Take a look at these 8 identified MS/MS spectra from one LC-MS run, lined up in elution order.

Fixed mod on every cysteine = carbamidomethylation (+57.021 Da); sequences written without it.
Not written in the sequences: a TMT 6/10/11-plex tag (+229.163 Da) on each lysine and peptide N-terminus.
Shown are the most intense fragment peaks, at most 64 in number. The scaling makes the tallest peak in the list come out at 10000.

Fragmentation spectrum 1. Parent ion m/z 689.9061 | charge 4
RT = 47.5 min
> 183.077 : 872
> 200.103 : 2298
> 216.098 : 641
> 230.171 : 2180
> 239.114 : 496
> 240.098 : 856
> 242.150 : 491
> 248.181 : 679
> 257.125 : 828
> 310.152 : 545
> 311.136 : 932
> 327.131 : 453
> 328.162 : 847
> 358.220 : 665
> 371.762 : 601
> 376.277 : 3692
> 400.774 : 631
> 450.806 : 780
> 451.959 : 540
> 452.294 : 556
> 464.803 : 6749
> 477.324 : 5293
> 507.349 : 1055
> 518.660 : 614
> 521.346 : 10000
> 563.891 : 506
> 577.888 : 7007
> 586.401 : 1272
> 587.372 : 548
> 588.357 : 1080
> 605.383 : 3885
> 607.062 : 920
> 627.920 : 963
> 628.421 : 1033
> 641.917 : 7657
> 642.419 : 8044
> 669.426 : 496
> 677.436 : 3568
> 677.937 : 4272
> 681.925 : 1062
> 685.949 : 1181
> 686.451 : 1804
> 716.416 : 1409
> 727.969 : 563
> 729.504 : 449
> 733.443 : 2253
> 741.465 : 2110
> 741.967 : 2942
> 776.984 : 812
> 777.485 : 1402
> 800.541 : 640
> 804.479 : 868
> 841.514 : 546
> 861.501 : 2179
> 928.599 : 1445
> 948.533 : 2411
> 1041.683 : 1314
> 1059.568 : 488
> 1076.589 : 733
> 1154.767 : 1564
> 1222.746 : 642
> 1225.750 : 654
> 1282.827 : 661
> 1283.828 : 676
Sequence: KAAAQLLQAQAQQSGAQQTK
Conf.: high
Chemical formula: C110[13C]12H209N32[15N]3O36
Cleavages seen: 17 of 19
Measured neutral mass: 2755.595 Da
Ion assignments: 376.277 y1, 477.324 y2, 605.383 y3, 733.443 y4, 804.479 y5, 861.501 y6, 948.533 y7, 1076.589 y8, 729.504 b3, 800.541 b4, 400.774 b4 2+, 928.599 b5, 464.803 b5 2+, 1041.683 b6, 521.346 b6 2+, 1154.767 b7, 577.888 b7 2+, 1282.827 b8, 641.917 b8 2+, 677.436 b9 2+, 741.465 b10 2+, 776.984 b11 2+, 587.372 y3-H2O, 588.357 y3-NH3, 716.416 y4-NH3, 358.220 y4-H2O 2+, 1059.568 y8-NH3, 200.103 int AQ, 216.098 int QS, 242.150 int QL, 257.125 int QQ, 328.162 int QAQ, 230.171 whole tag, 642.419 b8 2+ isotope, 677.937 b9 2+ isotope, 741.967 b10 2+ isotope, 777.485 b11 2+ isotope, 1283.828 b8 isotope

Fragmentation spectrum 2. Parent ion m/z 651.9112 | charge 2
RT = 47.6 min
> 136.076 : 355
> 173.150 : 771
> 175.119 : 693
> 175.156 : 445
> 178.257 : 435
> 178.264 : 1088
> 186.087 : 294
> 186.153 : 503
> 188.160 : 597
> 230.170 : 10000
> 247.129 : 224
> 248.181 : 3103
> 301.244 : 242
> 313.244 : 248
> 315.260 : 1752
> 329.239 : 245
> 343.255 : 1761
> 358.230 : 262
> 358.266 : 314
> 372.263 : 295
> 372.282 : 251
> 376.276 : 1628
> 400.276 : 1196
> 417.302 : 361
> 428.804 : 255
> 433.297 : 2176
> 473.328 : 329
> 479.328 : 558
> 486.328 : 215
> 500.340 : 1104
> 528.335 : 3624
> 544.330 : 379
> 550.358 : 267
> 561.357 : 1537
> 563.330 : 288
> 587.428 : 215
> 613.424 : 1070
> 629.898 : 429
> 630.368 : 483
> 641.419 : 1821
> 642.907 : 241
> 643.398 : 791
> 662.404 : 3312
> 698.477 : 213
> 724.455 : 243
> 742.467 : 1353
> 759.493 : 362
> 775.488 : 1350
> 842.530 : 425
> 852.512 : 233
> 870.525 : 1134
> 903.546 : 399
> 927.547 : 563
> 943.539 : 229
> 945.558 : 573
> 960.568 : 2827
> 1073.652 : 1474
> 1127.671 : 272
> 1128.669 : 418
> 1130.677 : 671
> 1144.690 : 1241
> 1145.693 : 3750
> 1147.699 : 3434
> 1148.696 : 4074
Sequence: LGQITQGK
Conf.: high
Chemical formula: C52[13C]8H105N13[15N]2O16
Cleavages seen: 7 of 7
Measured neutral mass: 1301.808 Da
Ion assignments: 376.276 y1, 433.297 y2, 561.357 y3, 662.404 y4, 775.488 y5, 903.546 y6, 960.568 y7, 343.255 b1, 400.276 b2, 528.335 b3, 641.419 b4, 742.467 b5, 870.525 b6, 927.547 b7, 358.266 y1-H2O, 544.330 y3-NH3, 943.539 y7-NH3, 724.455 b5-H2O, 852.512 b6-H2O, 315.260 a1, 372.282 a2, 500.340 a3, 613.424 a4, 842.530 a6, 642.907 p-H2O 2+, 643.398 p-NH3 2+, 186.087 int GQ, 230.170 whole tag

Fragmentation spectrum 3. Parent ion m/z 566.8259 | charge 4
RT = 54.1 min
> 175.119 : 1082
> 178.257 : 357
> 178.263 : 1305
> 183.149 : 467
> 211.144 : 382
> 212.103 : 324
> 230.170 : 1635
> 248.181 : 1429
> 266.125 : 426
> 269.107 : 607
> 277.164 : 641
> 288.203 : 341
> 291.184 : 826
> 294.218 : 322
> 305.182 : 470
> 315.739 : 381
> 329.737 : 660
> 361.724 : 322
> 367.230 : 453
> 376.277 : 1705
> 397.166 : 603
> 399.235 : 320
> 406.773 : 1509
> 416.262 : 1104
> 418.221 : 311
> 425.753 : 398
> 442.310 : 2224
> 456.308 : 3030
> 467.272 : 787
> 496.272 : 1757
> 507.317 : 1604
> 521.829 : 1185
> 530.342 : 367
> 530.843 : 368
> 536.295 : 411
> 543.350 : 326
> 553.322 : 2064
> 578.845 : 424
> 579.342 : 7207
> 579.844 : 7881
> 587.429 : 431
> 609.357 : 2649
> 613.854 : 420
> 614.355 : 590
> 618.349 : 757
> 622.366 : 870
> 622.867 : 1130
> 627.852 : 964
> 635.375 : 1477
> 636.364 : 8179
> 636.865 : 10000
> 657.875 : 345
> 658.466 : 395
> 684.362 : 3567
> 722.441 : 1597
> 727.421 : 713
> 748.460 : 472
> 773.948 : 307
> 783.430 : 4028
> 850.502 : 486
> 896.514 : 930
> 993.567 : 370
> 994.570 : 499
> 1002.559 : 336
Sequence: KAPGVMDNPLVMHQLR
Conf.: high
Chemical formula: C94[13C]8H172N26[15N]2O25S2
Cleavages seen: 14 of 15
Measured neutral mass: 2263.274 Da
Ion assignments: 175.119 y1, 288.203 y2, 416.262 y3, 553.322 y4, 277.164 y4 2+, 684.362 y5, 783.430 y6, 896.514 y7, 993.567 y8, 587.429 b1, 294.218 b1 2+, 658.466 b2, 329.737 b2 2+, 406.773 b4 2+, 456.308 b5 2+, 521.829 b6 2+, 579.342 b7 2+, 636.364 b8 2+, 399.235 y3-NH3, 536.295 y4-NH3, 627.852 b8-NH3 2+, 183.149 int PL-CO, 211.144 int PL, 212.103 int NP, 266.125 int HQ, 269.107 int MH, 397.166 int MHQ, 230.170 whole tag, 579.844 b7 2+ isotope, 636.865 b8 2+ isotope

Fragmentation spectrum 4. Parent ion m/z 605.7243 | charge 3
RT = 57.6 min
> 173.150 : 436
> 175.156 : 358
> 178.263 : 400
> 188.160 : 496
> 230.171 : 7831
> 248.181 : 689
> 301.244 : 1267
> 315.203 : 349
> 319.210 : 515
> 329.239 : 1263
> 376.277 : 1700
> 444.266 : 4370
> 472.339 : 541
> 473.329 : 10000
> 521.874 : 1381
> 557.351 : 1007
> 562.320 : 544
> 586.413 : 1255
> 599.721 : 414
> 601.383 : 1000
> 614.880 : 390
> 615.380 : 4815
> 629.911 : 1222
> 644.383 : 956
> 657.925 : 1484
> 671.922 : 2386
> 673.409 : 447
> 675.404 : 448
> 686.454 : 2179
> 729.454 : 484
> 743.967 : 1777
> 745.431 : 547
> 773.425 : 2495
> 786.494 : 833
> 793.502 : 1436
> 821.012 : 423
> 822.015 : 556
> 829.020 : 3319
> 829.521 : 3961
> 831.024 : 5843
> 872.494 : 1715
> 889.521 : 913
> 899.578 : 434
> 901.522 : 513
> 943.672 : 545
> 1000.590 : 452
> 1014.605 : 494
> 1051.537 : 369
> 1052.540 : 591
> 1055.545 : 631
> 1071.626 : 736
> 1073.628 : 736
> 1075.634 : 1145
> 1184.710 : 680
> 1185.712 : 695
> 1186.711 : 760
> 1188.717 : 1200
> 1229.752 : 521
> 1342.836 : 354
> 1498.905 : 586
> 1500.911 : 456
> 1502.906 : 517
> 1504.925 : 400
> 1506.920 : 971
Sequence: VDISEVKIPK
Conf.: high
Chemical formula: C75[13C]12H150N15[15N]3O22
Cleavages seen: 9 of 9
Measured neutral mass: 1814.151 Da
Ion assignments: 376.277 y1, 473.329 y2, 586.413 y3, 943.672 y4, 472.339 y4 2+, 521.874 y5 2+, 629.911 y7 2+, 686.454 y8 2+, 743.967 y9 2+, 329.239 b1, 444.266 b2, 557.351 b3, 644.383 b4, 773.425 b5, 872.494 b6, 1229.752 b7, 615.380 b7 2+, 1342.836 b8, 671.922 b8 2+, 301.244 a1, 745.431 a5, 599.721 p-H2O 3+, 673.409 int SEVK, 230.171 whole tag

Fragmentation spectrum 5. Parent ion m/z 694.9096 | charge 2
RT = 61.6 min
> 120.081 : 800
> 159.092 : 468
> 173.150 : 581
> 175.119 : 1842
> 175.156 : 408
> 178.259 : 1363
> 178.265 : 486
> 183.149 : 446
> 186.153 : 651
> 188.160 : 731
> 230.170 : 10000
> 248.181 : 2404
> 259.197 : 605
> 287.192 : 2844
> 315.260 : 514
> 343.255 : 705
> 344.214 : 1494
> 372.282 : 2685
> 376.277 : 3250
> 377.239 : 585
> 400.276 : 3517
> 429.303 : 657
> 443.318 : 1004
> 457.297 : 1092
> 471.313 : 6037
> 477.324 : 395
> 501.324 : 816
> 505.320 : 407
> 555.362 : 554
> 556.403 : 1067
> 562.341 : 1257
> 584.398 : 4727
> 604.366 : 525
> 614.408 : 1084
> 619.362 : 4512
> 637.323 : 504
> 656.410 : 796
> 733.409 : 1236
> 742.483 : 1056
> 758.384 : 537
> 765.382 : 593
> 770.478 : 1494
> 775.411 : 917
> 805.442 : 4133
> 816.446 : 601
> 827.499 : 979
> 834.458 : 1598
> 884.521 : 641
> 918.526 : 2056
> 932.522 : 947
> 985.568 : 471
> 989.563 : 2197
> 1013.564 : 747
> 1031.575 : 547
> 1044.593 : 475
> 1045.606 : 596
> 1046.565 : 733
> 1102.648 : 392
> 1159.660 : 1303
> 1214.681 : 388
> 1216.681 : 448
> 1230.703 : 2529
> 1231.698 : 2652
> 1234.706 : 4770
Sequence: NIFETPIVAR
Conf.: fairly high
Chemical formula: C61[13C]4H106N15[15N]O17
Cleavages seen: 7 of 9
Measured neutral mass: 1387.805 Da
Ion assignments: 175.119 y1, 555.362 y5, 656.410 y6, 932.522 y8, 1045.606 y9, 344.214 b1, 457.297 b2, 604.366 b3, 733.409 b4, 834.458 b5, 1044.593 b7, 816.446 b5-H2O, 429.303 a2, 120.081 imm(F), 230.170 whole tag
Probable co-eluting peptide: GIALWGGEK, charge 2, m/z 694.92; its peaks: 376.277 y1, 400.276 b2, 471.313 b3, 505.320 y2, 562.341 y3, 584.398 b4, 619.362 y4, 770.478 b5, 805.442 y5, 827.499 b6, 884.521 b7, 918.526 y6, 989.563 y7, 1013.564 b8, 1102.648 y8

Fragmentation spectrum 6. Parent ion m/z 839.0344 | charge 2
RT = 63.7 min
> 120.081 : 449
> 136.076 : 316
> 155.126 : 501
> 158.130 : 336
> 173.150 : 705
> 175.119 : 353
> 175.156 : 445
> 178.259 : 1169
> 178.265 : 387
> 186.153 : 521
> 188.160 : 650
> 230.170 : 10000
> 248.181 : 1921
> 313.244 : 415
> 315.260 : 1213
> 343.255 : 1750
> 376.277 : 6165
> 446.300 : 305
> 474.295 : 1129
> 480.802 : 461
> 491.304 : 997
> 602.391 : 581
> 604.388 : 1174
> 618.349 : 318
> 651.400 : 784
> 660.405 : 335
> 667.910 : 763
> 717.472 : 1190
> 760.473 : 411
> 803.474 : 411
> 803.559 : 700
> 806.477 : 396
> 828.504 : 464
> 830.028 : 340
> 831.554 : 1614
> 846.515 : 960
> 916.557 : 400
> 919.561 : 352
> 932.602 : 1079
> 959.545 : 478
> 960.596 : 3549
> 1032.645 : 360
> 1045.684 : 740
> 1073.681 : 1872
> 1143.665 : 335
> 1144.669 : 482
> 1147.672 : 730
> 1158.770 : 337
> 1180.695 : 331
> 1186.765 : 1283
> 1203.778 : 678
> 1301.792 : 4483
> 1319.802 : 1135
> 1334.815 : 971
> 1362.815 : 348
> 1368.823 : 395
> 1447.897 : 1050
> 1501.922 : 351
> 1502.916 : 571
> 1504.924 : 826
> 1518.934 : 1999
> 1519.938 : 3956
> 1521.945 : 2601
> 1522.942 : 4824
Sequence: LMKEILDK
Conf.: high
Chemical formula: C68[13C]12H140N13[15N]3O19S
Cleavages seen: 7 of 7
Measured neutral mass: 1676.054 Da
Ion assignments: 376.277 y1, 491.304 y2, 604.388 y3, 717.472 y4, 846.515 y5, 1203.778 y6, 602.391 y6 2+, 1334.815 y7, 667.910 y7 2+, 343.255 b1, 474.295 b2, 831.554 b3, 960.596 b4, 480.802 b4 2+, 1073.681 b5, 1186.765 b6, 1301.792 b7, 651.400 b7 2+, 828.504 y5-H2O, 315.260 a1, 446.300 a2, 803.559 a3, 932.602 a4, 1045.684 a5, 1158.770 a6, 830.028 p-H2O 2+, 618.349 int MKE, 230.170 whole tag

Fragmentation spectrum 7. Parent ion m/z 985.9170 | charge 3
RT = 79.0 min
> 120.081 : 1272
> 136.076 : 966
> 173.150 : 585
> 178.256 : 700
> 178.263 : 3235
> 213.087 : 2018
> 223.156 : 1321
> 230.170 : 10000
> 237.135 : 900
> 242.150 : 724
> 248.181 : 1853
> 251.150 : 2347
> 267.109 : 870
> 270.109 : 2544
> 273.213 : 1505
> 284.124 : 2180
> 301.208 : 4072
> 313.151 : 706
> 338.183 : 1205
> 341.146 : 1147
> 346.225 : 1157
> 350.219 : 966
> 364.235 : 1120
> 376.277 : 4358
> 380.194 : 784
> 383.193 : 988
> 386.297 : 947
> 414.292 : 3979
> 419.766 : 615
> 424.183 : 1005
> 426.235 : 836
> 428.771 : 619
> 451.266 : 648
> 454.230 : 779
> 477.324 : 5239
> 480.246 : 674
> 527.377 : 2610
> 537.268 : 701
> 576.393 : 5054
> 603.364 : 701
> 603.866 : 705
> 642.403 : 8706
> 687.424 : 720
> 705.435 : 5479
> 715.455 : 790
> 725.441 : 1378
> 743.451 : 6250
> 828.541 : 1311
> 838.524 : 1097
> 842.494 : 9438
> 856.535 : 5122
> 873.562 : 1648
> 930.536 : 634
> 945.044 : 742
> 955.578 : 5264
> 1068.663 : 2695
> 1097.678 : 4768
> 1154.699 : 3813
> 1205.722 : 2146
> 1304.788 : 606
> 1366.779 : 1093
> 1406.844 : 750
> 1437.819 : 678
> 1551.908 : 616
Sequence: ALLDTLQLGPDALTVHLIHEVTK
Conf.: high
Chemical formula: C129[13C]8H229N31[15N]2O38
Cleavages seen: 19 of 22
Measured neutral mass: 2954.729 Da
Ion assignments: 376.277 y1, 477.324 y2, 576.393 y3, 705.435 y4, 842.494 y5, 955.578 y6, 1068.663 y7, 1205.722 y8, 603.364 y8 2+, 1304.788 y9, 301.208 b1, 414.292 b2, 527.377 b3, 642.403 b4, 743.451 b5, 856.535 b6, 1097.678 b8, 1154.699 b9, 1366.779 b11, 1437.819 b12, 687.424 y4-H2O, 725.441 b5-H2O, 838.524 b6-H2O, 273.213 a1, 386.297 a2, 715.455 a5, 828.541 a6, 213.087 int PD, 223.156 int HL-CO, 237.135 int VH, 242.150 int LQ, 251.150 int HL, 267.109 int HE, 270.109 int GPD, 284.124 int PDA, 338.183 int TVH, 341.146 int GPDA, 350.219 int VHL, 364.235 int HLI, 380.194 int IHE, 383.193 int LGPD, 451.266 int LTVH, 230.170 whole tag, 603.866 y8 2+ isotope

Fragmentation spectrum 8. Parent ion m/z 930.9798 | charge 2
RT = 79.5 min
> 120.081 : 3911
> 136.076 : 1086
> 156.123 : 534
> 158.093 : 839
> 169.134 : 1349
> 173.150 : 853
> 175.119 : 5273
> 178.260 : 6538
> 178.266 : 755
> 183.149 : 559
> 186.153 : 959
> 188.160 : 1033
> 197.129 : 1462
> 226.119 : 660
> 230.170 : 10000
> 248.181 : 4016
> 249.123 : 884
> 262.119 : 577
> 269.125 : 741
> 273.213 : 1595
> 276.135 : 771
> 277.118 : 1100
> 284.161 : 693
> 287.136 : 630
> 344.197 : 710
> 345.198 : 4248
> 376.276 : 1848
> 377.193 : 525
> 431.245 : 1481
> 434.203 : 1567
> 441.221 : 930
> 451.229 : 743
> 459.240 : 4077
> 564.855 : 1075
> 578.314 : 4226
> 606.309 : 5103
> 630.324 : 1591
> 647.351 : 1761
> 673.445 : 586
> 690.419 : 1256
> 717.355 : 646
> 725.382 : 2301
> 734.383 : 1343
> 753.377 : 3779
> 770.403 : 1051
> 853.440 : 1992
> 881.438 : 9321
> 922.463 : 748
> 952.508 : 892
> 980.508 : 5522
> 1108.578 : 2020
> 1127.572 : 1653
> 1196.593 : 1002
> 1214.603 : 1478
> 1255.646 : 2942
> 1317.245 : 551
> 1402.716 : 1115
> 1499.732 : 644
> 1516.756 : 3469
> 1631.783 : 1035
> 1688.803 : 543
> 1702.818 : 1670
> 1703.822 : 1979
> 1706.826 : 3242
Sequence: DNFFQVFSPVFER
Conf.: high
Chemical formula: C86[13C]4H126N19[15N]O23
Cleavages seen: 10 of 12
Measured neutral mass: 1859.945 Da
Ion assignments: 175.119 y1, 451.229 y3, 647.351 y5, 734.383 y6, 1108.578 y9, 1255.646 y10, 1402.716 y11, 1516.756 y12, 345.198 b1, 459.240 b2, 606.309 b3, 753.377 b4, 881.438 b5, 980.508 b6, 1127.572 b7, 1214.603 b8, 158.093 y1-NH3, 287.136 y2-NH3, 434.203 y3-NH3, 630.324 y5-NH3, 717.355 y6-NH3, 1499.732 y12-NH3, 1196.593 b8-H2O, 431.245 a2, 578.314 a3, 725.382 a4, 853.440 a5, 952.508 a6, 922.463 p-NH3 2+, 169.134 int PV-CO, 197.129 int PV, 249.123 int FE-CO, 262.119 int NF, 276.135 int FQ, 277.118 int FE, 284.161 int SPV, 344.197 int PVF, 120.081 imm(F), 230.170 whole tag

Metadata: The sample material stems from Cricetulus griseus. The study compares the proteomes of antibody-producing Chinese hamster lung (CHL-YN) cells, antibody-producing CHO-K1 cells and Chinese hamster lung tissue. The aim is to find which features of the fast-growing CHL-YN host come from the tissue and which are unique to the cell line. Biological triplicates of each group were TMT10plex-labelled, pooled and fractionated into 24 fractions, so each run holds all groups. The proteins underwent trypsin digestion. The fragmentation method was HCD, and the measurements were made on Orbitrap Fusion Lumos.